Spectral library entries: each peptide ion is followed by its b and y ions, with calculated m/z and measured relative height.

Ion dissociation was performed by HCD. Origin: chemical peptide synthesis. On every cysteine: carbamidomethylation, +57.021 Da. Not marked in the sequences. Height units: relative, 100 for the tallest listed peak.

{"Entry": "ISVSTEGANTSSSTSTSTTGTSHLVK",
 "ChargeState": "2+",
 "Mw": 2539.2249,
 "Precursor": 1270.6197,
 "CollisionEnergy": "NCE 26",
 "peaks": {"359.265": [16, "y3"], "496.324": [22, "y4"], "583.356": [29, "y5"], "617.314": [16, "b6"], "684.404": [18, "y6"], "741.425": [49, "y7"], "745.373": [15, "b8"], "842.473": [40, "y8"], "859.416": [21, "b9"], "933.956": [15, "y19++"], "943.521": [22, "y9"], "960.463": [37, "b10"], "962.466": [59, "y20++"], "1026.988": [41, "y21++"], "1030.553": [62, "y10"], "1047.495": [12, "b11"], "1077.511": [62, "y22++"], "1121.027": [100, "y23++"], "1131.600": [41, "y11"], "1134.527": [18, "b12"], "1148.033": [12, "b24++"], "1170.562": [59, "y24++"], "1197.567": [63, "b25++"], "1214.078": [25, "y25++"], "1218.632": [71, "y12"], "1319.680": [41, "y13"], "1406.712": [54, "y14"], "1493.744": [53, "y15"], "1580.776": [60, "y16"], "1681.824": [41, "y17"], "1795.867": [43, "y18"], "1923.925": [59, "y20"]}}

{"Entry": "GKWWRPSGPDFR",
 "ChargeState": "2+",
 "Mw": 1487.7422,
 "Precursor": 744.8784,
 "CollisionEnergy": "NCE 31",
 "peaks": {"175.119": [7, "y1"], "186.124": [3, "b2"], "322.187": [100, "y2"], "372.203": [2, "b3"], "559.281": [1, "y9++"], "652.320": [2, "y10++"], "714.383": [6, "b5"], "775.373": [12, "y7"], "1167.569": [58, "b10"], "1314.638": [2, "b11"]}}

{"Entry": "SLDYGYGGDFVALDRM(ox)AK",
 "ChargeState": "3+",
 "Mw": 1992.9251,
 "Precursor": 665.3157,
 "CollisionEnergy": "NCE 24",
 "peaks": {"147.113": [2, "y1"], "201.123": [34, "b2"], "316.150": [40, "b3"], "479.214": [5, "b4"], "521.286": [4, "y4"], "533.789": [1, "y9++"], "536.235": [4, "b5"], "619.814": [5, "y11++"], "636.313": [3, "y5"], "648.324": [35, "y12++"], "699.298": [1, "b6"], "729.856": [24, "y13++"], "749.397": [2, "y6"], "758.367": [82, "y14++"], "820.435": [3, "y7"], "839.898": [48, "y15++"], "888.898": [5, "b16++"], "897.412": [100, "y16++"], "1066.571": [2, "y9"]}}